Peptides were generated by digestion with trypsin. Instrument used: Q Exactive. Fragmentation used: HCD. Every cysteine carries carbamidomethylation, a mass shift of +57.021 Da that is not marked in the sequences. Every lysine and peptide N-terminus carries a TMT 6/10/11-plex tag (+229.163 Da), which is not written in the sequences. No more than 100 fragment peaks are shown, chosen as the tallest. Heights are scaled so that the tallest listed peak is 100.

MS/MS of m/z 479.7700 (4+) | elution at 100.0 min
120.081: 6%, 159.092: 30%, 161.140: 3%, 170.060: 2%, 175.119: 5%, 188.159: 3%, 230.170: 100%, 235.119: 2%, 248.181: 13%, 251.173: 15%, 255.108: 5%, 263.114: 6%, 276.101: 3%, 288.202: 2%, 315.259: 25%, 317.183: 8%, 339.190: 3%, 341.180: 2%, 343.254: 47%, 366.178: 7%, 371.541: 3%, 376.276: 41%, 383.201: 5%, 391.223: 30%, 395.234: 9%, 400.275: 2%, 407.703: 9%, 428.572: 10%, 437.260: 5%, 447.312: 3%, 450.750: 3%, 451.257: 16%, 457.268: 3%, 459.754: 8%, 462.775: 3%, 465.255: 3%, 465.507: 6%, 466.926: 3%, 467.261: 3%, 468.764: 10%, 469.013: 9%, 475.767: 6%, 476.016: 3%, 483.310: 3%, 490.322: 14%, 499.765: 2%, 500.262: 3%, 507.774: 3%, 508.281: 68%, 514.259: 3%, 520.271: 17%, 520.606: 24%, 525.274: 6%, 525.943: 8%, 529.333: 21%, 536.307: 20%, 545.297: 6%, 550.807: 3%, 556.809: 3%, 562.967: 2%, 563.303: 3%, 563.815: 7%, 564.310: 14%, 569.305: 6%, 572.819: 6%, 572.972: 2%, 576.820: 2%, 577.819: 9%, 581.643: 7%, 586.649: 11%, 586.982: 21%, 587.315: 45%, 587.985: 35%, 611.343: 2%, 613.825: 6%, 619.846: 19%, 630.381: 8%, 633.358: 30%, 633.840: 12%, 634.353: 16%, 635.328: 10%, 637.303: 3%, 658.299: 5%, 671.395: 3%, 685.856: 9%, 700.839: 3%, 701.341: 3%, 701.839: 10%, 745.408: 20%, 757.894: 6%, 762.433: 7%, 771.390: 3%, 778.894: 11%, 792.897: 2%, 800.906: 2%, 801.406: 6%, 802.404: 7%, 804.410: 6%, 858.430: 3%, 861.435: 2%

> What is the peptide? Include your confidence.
{"IWTDRPERPCK": "near certain, 99%"}

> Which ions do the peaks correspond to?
{"159.092": "imm W", "230.170": "cleaved tag", "315.259": "a1", "317.183": "y3²⁺", "339.190": "y6³⁺", "343.254": "b1", "376.276": "y1", "383.201": "internal RPE", "391.223": "y7³⁺", "395.234": "y4²⁺", "428.572": "b8³⁺", "450.750": "y5-H2O²⁺", "451.257": "b5²⁺", "459.754": "y5²⁺", "499.765": "y6-NH3²⁺", "508.281": "y6²⁺", "525.274": "y10³⁺", "529.333": "b2", "536.307": "y2", "564.310": "b7²⁺", "577.819": "y7-NH3²⁺", "630.381": "b3", "633.358": "y3", "633.840": "b8-NH3²⁺", "635.328": "y8-NH3²⁺", "685.856": "y9-NH3²⁺", "745.408": "b4", "778.894": "y10-NH3²⁺"}

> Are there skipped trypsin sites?
Zero missed sites.

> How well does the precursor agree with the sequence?
theoretical_mz=479.7699; error=+0.3 ppm.

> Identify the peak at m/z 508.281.
The signal at m/z 508.281 is annotated y6²⁺: the last 6 residues (PERPCK), charge 2+.